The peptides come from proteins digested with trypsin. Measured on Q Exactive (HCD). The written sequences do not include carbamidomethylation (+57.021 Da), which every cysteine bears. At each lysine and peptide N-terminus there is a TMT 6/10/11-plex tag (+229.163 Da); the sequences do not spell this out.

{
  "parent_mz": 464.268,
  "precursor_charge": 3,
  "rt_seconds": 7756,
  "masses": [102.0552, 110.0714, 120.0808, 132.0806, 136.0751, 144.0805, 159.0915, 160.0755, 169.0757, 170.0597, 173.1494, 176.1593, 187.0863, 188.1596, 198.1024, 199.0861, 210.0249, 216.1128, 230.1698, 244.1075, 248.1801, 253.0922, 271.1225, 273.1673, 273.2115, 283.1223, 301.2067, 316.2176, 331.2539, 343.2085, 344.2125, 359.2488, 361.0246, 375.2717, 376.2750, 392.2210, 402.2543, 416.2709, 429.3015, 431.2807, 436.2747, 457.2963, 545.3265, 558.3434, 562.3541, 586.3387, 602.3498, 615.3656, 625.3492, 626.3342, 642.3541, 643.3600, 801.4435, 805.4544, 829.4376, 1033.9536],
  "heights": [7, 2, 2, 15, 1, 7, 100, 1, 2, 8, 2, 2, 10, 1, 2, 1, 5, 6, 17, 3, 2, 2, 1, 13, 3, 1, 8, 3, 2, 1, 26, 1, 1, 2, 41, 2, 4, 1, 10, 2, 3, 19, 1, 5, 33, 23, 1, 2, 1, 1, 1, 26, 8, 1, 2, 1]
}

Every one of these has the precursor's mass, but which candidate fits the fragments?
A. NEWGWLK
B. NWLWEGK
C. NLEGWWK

C, NLEGWWK. b and y ions matched to peaks: 2 for A, 2 for B and 8 for C.

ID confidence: very strong
Ion assignments:
376.28 y1
562.35 y2
805.45 y4
344.21 b1
457.30 b2
586.34 b3
643.36 b4
829.44 b5
359.25 y1-NH3
545.33 y2-NH3
273.17 y2-NH3^2+
625.35 b4-H2O
626.33 b4-NH3
316.22 a1
429.30 a2
558.34 a3
615.37 a4
801.44 a5
216.11 internal GW-CO
244.11 internal GW
102.06 immonium E
159.09 immonium W
230.17 whole tag